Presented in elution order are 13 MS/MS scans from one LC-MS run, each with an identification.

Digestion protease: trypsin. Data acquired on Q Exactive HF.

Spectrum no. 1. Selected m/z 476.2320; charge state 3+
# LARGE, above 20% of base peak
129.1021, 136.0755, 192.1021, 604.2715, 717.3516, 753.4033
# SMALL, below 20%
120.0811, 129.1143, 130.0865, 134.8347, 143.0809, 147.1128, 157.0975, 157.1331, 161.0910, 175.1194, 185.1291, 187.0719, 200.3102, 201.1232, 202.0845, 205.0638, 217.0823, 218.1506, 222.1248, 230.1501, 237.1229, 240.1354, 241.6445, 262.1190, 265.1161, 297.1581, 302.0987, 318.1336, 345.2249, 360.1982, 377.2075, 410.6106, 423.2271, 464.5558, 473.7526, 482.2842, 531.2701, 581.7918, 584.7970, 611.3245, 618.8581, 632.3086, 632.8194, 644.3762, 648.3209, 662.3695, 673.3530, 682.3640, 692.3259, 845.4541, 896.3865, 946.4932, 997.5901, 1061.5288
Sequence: YTTDTKIEDNAR (high)
Fragment matches: {"imm. R": 129.1143, "imm. Y": 136.0755, "y1": 175.1194, "int. TD": 217.0823, "int. TK": 230.1501, "a2": 237.1229, "b2": 265.1161, "y3": 360.1982, "y7++": 423.2271, "y8++": 473.7526, "y9++": 531.2701, "y10++": 581.7918, "y5": 604.2715, "y11++": 632.3086, "b6-H2O": 692.3259, "y6": 717.3516, "y7": 845.4541, "y8": 946.4932, "y9": 1061.5288}
Likely co-fragmented peptide: EKGEDIAAEHGIR (3+), giving y3 345.2249, y4 482.2842, y5 611.3245, y6 682.3640, y7 753.4033

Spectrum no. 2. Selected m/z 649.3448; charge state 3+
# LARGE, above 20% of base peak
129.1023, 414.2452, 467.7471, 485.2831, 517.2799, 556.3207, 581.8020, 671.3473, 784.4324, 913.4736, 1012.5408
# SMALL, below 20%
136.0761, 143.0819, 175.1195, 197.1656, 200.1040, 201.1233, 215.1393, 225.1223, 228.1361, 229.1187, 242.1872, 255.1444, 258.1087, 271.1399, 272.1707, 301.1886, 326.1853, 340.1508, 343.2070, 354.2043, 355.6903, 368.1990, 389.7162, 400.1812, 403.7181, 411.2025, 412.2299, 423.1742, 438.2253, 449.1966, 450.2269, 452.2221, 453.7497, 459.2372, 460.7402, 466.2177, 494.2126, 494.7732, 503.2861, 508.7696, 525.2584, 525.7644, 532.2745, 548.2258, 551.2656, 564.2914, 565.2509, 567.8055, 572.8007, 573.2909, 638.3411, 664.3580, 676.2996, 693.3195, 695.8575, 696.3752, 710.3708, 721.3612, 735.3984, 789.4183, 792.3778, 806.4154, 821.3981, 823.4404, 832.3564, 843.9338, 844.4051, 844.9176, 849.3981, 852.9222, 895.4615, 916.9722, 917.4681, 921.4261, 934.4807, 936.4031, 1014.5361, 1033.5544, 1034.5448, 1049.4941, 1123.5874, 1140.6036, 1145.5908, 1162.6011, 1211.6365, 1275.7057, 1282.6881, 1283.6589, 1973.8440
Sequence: IKNNGHAAQVEIDAAAAPR (high)
Fragment matches: {"int. AA": 143.0819, "y1": 175.1195, "int. AQ": 200.1040, "int. VE-CO": 201.1233, "int. QV": 228.1361, "int. VE": 229.1187, "b2": 242.1872, "y2-NH3": 255.1444, "int. DAA": 258.1087, "int. AAQ": 271.1399, "y2": 272.1707, "y3-NH3": 326.1853, "y3": 343.2070, "b7++": 368.1990, "b8++": 403.7181, "y4": 414.2452, "int. NNGH": 423.1742, "b9-NH3++": 459.2372, "b9++": 467.7471, "y5": 485.2831, "b10-NH3++": 508.7696, "b10++": 517.2799, "y6": 556.3207, "b11-H2O++": 572.8007, "b11-NH3++": 573.2909, "b11++": 581.8020, "b12++": 638.3411, "b6": 664.3580, "y7": 671.3473, "b13++": 695.8575, "y14++": 710.3708, "b7": 735.3984, "y8": 784.4324, "b8": 806.4154, "y17-NH3++": 844.4051, "y17++": 852.9222, "y9-H2O": 895.4615, "y9": 913.4736, "y18++": 916.9722, "b9-NH3": 917.4681, "b9": 934.4807, "y10": 1012.5408, "b10": 1033.5544, "y11-NH3": 1123.5874, "y11": 1140.6036, "b11": 1162.6011, "y12": 1211.6365, "y13": 1282.6881}

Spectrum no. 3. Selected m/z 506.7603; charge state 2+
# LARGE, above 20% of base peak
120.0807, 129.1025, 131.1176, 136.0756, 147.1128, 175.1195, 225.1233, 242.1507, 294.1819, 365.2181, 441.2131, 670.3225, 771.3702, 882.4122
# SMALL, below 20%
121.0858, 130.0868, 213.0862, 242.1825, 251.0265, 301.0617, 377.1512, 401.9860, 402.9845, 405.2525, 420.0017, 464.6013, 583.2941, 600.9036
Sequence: IQTSAM[Oxidation]AFK (high)
Fragment matches: {"imm. F": 120.0807, "imm. F isotope": 121.0858, "y1-H2O": 129.1025, "y1-NH3": 130.0868, "y1": 147.1128, "b2-NH3": 225.1233, "b2": 242.1507, "y2": 294.1819, "y3": 365.2181, "int. SAM[Oxidation]A": 377.1512, "y8-H2O++": 441.2131, "y5": 583.2941, "y6": 670.3225, "y7": 771.3702}

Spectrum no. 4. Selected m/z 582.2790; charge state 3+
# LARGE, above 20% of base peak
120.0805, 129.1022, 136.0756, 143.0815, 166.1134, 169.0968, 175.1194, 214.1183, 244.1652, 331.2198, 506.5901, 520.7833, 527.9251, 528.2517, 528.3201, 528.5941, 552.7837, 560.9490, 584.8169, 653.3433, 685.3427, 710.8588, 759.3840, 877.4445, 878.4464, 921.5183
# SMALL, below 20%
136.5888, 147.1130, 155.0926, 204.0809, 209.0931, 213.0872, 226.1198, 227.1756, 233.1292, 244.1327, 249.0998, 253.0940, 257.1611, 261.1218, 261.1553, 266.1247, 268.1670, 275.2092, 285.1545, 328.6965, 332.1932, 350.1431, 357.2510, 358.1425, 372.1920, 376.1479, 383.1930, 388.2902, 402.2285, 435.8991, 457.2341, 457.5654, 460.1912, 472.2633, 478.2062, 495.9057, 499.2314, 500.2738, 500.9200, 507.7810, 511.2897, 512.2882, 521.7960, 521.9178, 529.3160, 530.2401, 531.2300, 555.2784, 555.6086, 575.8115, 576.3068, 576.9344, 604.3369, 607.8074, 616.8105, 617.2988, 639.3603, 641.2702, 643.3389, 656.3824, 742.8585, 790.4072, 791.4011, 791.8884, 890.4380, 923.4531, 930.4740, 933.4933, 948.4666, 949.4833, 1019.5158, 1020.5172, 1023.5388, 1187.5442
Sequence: YPDHQPM[Oxidation]GFPLDRR (high)
Fragment matches: {"imm. F": 120.0805, "imm. Y": 136.0756, "y2++": 166.1134, "y1": 175.1194, "a2": 233.1292, "b2": 261.1218, "y5++": 328.6965, "y2": 331.2198, "int. PDH": 350.1431, "b3-H2O": 358.1425, "b3": 376.1479, "y6++": 402.2285, "y11+++": 457.2341, "y11+++ isotope": 457.5654, "int. PDHQ": 478.2062, "y9-CH4SO++": 520.7833, "y13+++": 527.9251, "y9++": 552.7837, "precursor-CH4SO+++": 560.9490, "y10-CH4SO++": 584.8169, "y10-H2O++": 607.8074, "y10++": 616.8105, "y5-NH3": 639.3603, "b5": 641.2702, "y11-CH4SO++": 653.3433, "y5": 656.3824, "y11++": 685.3427, "y12-CH4SO++": 710.8588, "y12++": 742.8585}

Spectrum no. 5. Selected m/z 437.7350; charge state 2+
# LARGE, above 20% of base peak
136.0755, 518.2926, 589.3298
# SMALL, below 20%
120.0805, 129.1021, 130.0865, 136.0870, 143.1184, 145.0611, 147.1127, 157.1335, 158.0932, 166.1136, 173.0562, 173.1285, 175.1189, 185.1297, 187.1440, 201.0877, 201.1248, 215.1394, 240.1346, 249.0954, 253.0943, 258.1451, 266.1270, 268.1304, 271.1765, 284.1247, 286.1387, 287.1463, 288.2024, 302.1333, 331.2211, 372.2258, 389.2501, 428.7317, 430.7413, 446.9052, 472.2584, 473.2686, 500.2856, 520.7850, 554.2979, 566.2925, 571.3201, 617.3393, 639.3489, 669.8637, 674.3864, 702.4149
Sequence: DGIAETLR (high)
Fragment matches: {"a2": 145.0611, "int. IA-CO": 157.1335, "y1-NH3": 158.0932, "b2": 173.0562, "y1": 175.1189, "int. IA": 185.1297, "int. TL-CO": 187.1440, "int. AE": 201.0877, "int. TL": 215.1394, "a3": 258.1451, "b3-H2O": 268.1304, "y2-NH3": 271.1765, "int. AET-H2O": 284.1247, "b3": 286.1387, "y2": 288.2024, "int. AET": 302.1333, "y3-NH3": 372.2258, "y3": 389.2501, "precursor-H2O++": 428.7317, "y4-H2O": 500.2856, "y4": 518.2926, "y5-H2O": 571.3201, "y5": 589.3298, "y6": 702.4149}

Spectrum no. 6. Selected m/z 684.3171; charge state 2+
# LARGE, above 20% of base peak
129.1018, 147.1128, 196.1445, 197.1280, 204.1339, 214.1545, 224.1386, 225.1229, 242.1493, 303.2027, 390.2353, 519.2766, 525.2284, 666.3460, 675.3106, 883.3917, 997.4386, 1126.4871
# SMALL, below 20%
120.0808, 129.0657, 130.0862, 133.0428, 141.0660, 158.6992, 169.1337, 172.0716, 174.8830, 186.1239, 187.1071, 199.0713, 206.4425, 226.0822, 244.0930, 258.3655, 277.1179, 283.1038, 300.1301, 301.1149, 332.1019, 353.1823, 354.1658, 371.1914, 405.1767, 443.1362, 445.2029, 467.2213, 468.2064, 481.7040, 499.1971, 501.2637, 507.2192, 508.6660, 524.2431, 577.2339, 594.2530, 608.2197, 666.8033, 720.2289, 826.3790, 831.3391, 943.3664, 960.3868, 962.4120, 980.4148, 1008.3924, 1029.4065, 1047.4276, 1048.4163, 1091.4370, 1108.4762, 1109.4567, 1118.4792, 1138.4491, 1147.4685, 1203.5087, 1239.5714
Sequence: QLENGC[Carbamidomethyl]FESVGK (high)
Fragment matches: {"imm. F": 120.0808, "y1-H2O": 129.1018, "y1-NH3": 130.0862, "imm. C(cam)": 133.0428, "y1": 147.1128, "int. NG": 172.0716, "y2-H2O": 186.1239, "y2-NH3": 187.1071, "y2": 204.1339, "a2": 214.1545, "b2-H2O": 224.1386, "b2-NH3": 225.1229, "int. EN-H2O": 226.0822, "b2": 242.1493, "int. EN": 244.0930, "int. FE": 277.1179, "int. ENG-H2O": 283.1038, "int. ENG": 301.1149, "y3": 303.2027, "int. NGC[Carbamidomethyl]": 332.1019, "b3-H2O": 353.1823, "b3-NH3": 354.1658, "b3": 371.1914, "y4": 390.2353, "y7-NH3++": 405.1767, "b4-H2O": 467.2213, "b4-NH3": 468.2064, "y5-H2O": 501.2637, "y5": 519.2766, "b5-H2O": 524.2431, "b5-NH3": 525.2284, "y6": 666.3460, "precursor-H2O++": 675.3106, "y7": 826.3790, "b7-H2O": 831.3391, "y8": 883.3917, "b8-H2O": 960.3868, "y9-NH3": 980.4148, "y9": 997.4386, "b9-H2O": 1047.4276, "b9-NH3": 1048.4163, "y10-H2O": 1108.4762, "y10-NH3": 1109.4567, "y10": 1126.4871, "b10-NH3": 1147.4685, "b11-H2O": 1203.5087, "y11": 1239.5714}

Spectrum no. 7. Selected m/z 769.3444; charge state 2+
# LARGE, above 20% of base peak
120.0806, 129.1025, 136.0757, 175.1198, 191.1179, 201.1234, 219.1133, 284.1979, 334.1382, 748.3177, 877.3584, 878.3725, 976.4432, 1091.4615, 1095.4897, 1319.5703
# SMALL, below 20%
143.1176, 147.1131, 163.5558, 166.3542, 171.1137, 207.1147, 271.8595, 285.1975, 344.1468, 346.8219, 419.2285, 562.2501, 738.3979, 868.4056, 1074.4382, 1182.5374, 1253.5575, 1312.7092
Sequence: FADIDVENSEENR (high)
Fragment matches: {"imm. F": 120.0806, "y1": 175.1198, "a2": 191.1179, "b2": 219.1133, "b3": 334.1382, "int. DID": 344.1468, "b5": 562.2501, "y6": 748.3177, "y7": 877.3584, "y8": 976.4432, "y9-NH3": 1074.4382, "y9": 1091.4615, "y11": 1319.5703}

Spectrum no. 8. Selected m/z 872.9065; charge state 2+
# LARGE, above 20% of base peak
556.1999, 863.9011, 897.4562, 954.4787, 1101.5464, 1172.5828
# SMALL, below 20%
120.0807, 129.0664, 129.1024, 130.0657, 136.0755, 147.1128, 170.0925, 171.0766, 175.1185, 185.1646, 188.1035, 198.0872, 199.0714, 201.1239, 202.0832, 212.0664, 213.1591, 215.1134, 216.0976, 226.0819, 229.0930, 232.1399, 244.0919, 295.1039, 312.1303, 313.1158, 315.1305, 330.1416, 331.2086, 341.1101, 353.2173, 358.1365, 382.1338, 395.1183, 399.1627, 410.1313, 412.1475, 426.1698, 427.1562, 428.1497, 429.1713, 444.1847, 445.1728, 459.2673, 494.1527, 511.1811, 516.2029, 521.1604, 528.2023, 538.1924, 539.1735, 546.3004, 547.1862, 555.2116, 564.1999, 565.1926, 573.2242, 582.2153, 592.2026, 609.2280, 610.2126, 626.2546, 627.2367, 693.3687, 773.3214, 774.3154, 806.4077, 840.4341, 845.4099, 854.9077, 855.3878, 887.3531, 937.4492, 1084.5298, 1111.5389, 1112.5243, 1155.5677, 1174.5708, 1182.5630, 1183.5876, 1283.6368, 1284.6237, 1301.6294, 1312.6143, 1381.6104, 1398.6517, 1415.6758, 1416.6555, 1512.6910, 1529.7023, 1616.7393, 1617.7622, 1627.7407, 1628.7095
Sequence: QSNNEAFGGFFSQVGR (high)
Fragment matches: {"imm. F": 120.0807, "y1": 175.1185, "a2": 188.1035, "b2-H2O": 198.0872, "b2-NH3": 199.0714, "int. SN": 202.0832, "y2-NH3": 215.1134, "b2": 216.0976, "int. NE-H2O": 226.0819, "int. NN": 229.0930, "y2": 232.1399, "int. NE": 244.0919, "b3-H2O": 312.1303, "b3-NH3": 313.1158, "int. NEA": 315.1305, "b3": 330.1416, "y3": 331.2086, "int. NNE": 358.1365, "b4-H2O": 426.1698, "b4-NH3": 427.1562, "int. NNEA": 429.1713, "b4": 444.1847, "y4": 459.2673, "y5": 546.3004, "b5-H2O": 555.2116, "b5-NH3": 556.1999, "b5": 573.2242, "b6-H2O": 626.2546, "b6-NH3": 627.2367, "y6": 693.3687, "b7-H2O": 773.3214, "y7": 840.4341, "precursor-H2O++": 863.9011, "y8": 897.4562, "y9-NH3": 937.4492, "y9": 954.4787, "y10-NH3": 1084.5298, "y10": 1101.5464, "y11-NH3": 1155.5677, "y11": 1172.5828, "y12": 1301.6294, "y13-NH3": 1398.6517, "y13": 1415.6758, "y14-NH3": 1512.6910, "y14": 1529.7023, "y15": 1616.7393}

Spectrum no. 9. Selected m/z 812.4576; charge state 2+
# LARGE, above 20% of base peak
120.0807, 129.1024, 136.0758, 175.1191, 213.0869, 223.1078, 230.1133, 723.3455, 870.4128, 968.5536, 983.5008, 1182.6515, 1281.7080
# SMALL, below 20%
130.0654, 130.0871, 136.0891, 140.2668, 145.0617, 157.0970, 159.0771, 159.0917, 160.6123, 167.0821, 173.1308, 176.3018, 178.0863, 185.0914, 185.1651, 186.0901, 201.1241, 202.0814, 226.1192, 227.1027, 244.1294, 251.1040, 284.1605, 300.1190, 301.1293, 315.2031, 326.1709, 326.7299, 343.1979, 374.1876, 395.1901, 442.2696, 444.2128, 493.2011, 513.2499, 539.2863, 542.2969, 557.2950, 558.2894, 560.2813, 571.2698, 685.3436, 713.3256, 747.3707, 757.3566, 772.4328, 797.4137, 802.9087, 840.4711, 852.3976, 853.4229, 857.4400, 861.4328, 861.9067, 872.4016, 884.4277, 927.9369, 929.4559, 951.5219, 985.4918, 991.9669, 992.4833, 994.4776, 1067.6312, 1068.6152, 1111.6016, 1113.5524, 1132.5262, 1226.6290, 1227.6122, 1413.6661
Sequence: TGAIVDVPVGEQILGR (high)
Fragment matches: {"b2": 159.0771, "y1": 175.1191, "b3": 230.1133, "a4": 315.2031, "b4": 343.1979, "b5": 442.2696, "b6-H2O": 539.2863, "b6": 557.2950, "y7": 772.4328, "y9-NH3": 951.5219, "y9": 968.5536, "y10": 1067.6312, "y11": 1182.6515, "y12": 1281.7080}

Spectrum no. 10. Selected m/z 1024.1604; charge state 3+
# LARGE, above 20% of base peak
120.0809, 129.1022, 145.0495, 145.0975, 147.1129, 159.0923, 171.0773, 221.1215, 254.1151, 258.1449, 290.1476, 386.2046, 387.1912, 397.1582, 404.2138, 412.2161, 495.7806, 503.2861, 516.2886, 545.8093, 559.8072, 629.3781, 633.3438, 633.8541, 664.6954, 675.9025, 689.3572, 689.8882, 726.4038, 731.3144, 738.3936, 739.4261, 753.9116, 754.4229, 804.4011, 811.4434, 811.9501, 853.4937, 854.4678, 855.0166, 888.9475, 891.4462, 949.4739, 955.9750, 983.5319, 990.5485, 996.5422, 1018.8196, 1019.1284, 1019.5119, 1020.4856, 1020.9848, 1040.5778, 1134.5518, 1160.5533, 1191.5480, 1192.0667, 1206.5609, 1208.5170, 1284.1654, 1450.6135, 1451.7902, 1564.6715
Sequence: LRDQLQVHQFLQDC[Carbamidomethyl]EELNDWVQEK (high)
Fragment matches: {"imm. F": 120.0809, "y1-H2O": 129.1022, "y1": 147.1129, "imm. W": 159.0923, "y2-H2O": 258.1449, "y3-H2O": 386.2046, "y3-NH3": 387.1912, "y3": 404.2138, "b8++": 495.7806, "y4": 503.2861, "b9++": 559.8072, "b10++": 633.3438, "y5": 689.3572, "b11++": 689.8882, "b12++": 753.9116, "b6": 754.4229, "y6": 804.4011, "b7": 853.4937, "b14++": 891.4462, "b15++": 955.9750, "b8": 990.5485, "b16++": 1020.4856, "b16++ isotope": 1020.9848, "y9": 1160.5533, "b19++": 1191.5480, "y12": 1564.6715}

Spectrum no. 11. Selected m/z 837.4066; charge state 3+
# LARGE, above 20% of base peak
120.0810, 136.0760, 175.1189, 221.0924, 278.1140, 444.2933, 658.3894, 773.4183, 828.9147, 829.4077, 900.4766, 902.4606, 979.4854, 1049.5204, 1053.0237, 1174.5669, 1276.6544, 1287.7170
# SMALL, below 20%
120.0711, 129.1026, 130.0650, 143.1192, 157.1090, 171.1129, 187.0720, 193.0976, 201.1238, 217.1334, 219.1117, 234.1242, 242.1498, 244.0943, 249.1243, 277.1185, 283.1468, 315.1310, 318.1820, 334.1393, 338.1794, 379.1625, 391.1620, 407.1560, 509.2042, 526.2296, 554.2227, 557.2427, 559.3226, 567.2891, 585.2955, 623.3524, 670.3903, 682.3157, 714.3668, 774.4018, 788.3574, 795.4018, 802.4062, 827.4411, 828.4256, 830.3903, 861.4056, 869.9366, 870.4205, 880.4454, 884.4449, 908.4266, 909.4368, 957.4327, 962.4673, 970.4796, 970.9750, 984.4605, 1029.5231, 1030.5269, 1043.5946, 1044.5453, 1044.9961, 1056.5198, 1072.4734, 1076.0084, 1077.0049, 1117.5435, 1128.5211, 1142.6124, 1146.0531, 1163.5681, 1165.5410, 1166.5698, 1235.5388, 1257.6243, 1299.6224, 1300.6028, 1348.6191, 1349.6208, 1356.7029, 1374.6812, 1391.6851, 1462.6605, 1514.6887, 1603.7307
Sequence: YGGEFPTRPDNARFEDVDGIVR (high)
Fragment matches: {"imm. F": 120.0810, "imm. Y": 136.0760, "y1-H2O": 157.1090, "y1": 175.1189, "a2": 193.0976, "b2": 221.0924, "int. GGE": 244.0943, "b3": 278.1140, "int. GEF": 334.1393, "a4": 379.1625, "int. GGEF": 391.1620, "b4": 407.1560, "y4": 444.2933, "a5": 526.2296, "b5": 554.2227, "y5": 559.3226, "int. PTRPD": 567.2891, "y6": 658.3894, "y7": 773.4183, "y8-H2O": 884.4449, "y8": 902.4606, "b8": 908.4266, "y17-NH3++": 970.4796, "y9": 1049.5204, "y11": 1276.6544}
Likely co-fragmented peptide: AVFVDLEPSVVDEVR (2+), giving b2 171.1129, b3 318.1820, b7 774.4018, y8 900.4766, y9 1029.5231, y10 1142.6124, y12 1356.7029

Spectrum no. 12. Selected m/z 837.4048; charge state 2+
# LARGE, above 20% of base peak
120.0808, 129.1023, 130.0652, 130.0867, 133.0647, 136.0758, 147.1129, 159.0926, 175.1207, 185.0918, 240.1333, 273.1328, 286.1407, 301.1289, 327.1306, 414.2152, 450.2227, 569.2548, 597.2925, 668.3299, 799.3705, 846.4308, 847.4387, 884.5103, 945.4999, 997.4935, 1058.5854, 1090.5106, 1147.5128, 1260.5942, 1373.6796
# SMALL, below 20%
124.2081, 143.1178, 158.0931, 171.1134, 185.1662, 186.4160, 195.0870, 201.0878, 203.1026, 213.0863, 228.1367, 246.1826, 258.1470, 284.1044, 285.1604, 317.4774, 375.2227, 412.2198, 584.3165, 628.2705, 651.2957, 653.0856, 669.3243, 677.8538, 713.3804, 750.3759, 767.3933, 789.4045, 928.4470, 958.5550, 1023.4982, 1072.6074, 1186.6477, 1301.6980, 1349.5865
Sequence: NWLLGYQM[Oxidation]AFDTAK (fairly high)
Fragment matches: {"imm. F": 120.0808, "y1-H2O": 129.1023, "y1-NH3": 130.0867, "imm. Y": 136.0758, "y1": 147.1129, "imm. W": 159.0926, "a2": 273.1328, "b2-NH3": 284.1044, "b2": 301.1289, "b3": 414.2152, "b5": 584.3165, "y7": 799.3705, "y10": 1147.5128, "y11": 1260.5942, "y12": 1373.6796}
Likely co-fragmented peptide: VGTLDQLVGLSDDLAR (2+), giving y1 175.1207, b3 258.1470, y8 846.4308, y9 945.4999, y10 1058.5854, y11 1186.6477

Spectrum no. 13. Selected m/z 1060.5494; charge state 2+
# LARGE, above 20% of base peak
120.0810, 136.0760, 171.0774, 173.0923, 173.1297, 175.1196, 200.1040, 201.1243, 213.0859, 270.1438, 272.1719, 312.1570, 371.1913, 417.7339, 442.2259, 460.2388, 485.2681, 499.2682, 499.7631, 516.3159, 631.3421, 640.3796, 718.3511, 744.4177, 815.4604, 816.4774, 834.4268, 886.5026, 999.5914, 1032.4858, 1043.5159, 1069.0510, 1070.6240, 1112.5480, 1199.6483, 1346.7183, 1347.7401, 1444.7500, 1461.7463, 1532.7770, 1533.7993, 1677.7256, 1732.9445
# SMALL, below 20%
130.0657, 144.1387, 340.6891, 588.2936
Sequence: SLSTAQADFEALAALDQQIK (high)
Fragment matches: {"imm. F": 120.0810, "int. TA": 173.0923, "a2": 173.1297, "int. AQ": 200.1040, "b2": 201.1243, "b3-H2O": 270.1438, "b4-H2O": 371.1913, "b5-H2O": 442.2259, "b5": 460.2388, "y4": 516.3159, "b6": 588.2936, "y5": 631.3421, "y6": 744.4177, "y7": 815.4604, "y8": 886.5026, "y9": 999.5914, "y10": 1070.6240, "y11": 1199.6483, "y12": 1346.7183, "y13-NH3": 1444.7500, "y13": 1461.7463, "y14": 1532.7770}